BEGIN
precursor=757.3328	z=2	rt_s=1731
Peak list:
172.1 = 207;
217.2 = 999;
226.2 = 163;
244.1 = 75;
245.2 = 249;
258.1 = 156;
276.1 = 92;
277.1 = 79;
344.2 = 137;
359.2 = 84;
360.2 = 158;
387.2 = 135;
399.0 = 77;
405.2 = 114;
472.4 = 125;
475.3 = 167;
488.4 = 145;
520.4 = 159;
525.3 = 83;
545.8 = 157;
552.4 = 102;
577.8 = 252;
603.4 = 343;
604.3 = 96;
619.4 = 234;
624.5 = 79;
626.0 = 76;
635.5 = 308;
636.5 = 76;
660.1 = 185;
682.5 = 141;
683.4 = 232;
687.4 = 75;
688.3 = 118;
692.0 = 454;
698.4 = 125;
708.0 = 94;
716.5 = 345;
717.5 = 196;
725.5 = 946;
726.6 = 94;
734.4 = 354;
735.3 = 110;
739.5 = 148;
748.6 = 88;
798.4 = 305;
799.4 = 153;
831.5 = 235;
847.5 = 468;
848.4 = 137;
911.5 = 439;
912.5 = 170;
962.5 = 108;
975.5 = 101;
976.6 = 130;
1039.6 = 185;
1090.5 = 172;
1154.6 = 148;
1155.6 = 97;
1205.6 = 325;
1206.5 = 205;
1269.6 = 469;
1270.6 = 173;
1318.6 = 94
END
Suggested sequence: MLDDKLDMM[Oxidation]EEK
Assignment confidence: highly likely, 95%
Elemental formula: C61H104N14O24S3
Calculated mass: 1512.6510 Da
Precursor mass error: +0.0 ppm
Intensity explained: 55%
Bond coverage: 10 of 11
Order not shown by the fragments: E11-K12
Peak annotations: a2 217.2 | b2 245.2 | y2 276.1 | b3 360.2 | y3-H2O 387.2 | y3 405.2 | b4 475.3 | y8^2 520.4 | y4 552.4 | y9^2 577.8 | b5 603.4 | b5 iso1 604.3 | y10^2 635.5 | y5 683.4 | y11^2 692.0 | b6-H2O 698.4 | b6 716.5 | b6 iso1 717.5 | p-H2O^2 748.6 | y6 798.4 | y6 iso1 799.4 | b7 831.5 | y7 911.5 | y7 iso1 912.5 | b8 962.5 | y8 1039.6 | y9 1154.6 | y9 iso1 1155.6 | y10 1269.6 | y10 iso1 1270.6

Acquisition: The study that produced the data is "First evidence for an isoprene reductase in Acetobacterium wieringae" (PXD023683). Conditions of this sample: organism: enrichment culture (Acetobacterium wieringae and Comamonas sp.); material: cells; medium: H2/bicarbonate minimal medium; treatment: isoprene; time: 10 days. Enzyme used for proteolysis: trypsin. Acquisition: HCD on Orbitrap Fusion Lumos. Fragment masses are of low resolution, good to about 0.5 m/z.